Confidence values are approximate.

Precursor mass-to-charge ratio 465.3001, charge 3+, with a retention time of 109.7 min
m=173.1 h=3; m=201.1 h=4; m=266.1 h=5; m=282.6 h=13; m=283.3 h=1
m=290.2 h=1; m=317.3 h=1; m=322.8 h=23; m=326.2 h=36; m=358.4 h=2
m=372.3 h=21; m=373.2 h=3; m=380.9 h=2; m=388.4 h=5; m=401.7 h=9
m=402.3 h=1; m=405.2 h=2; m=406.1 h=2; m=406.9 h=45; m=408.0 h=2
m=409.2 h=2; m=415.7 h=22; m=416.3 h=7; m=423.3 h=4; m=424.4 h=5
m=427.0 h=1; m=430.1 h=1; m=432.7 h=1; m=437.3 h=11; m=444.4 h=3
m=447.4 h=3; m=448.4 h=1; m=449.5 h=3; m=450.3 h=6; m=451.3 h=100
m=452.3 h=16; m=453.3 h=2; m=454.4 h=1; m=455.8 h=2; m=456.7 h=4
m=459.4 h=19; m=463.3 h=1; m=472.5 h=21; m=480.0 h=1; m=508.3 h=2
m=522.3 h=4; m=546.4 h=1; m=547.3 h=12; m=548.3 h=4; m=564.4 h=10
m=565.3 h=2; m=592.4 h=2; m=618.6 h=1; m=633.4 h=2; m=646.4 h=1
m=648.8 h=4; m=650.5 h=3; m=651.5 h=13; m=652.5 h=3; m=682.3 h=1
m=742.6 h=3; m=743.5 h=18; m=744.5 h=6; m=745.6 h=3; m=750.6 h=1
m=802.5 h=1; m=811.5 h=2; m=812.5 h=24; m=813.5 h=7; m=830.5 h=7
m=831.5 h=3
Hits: {"(tmtpro)-EIPVSIK(tmtpro)": "confident, 99%"}
Molecular formula: C52[13C]14H114N10[15N]4O17 | Theoretical neutral mass: 1392.8837 Da | Precursor error: -3.8 ppm | Explained intensity: 71% | Protein: STE20-like serine/threonine-protein kinase (SLK, Q9H2G2) | Organism: Homo sapiens | Stretches of unproven order: E1-I2
Annotated peaks: 322.8 b3^2; 326.2 y3^2; 372.3 b4^2; 406.9 b5-18^2; 424.4 y5^2; 451.3 y1; 452.3 y1 iso1; 459.4 precursor-18^3; 472.5 b6^2; 547.3 b2; 548.3 b2 iso1; 564.4 y2; 565.3 y2 iso1; 651.5 y3; 652.5 y3 iso1; 743.5 b4; 744.5 b4 iso1; 812.5 b5-18; 813.5 b5-18 iso1; 830.5 b5; 831.5 b5 iso1

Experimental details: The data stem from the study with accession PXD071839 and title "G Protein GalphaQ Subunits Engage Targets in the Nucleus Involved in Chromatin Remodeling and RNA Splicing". Sample species: Homo sapiens. Experimental condition: strain: HEK293A; material: cells; extract: streptavidin pulldown of biotinylated proteins; multiplexed conditions: Galphaq(Q209L)-TurboID, Galphaq(wild type)-TurboID, TurboID-CaaX control. The enzyme used for digestion was trypsin. Mass spectrometer Orbitrap Fusion, fragmentation CID. Fragment masses are of low resolution, good to about 0.5 m/z.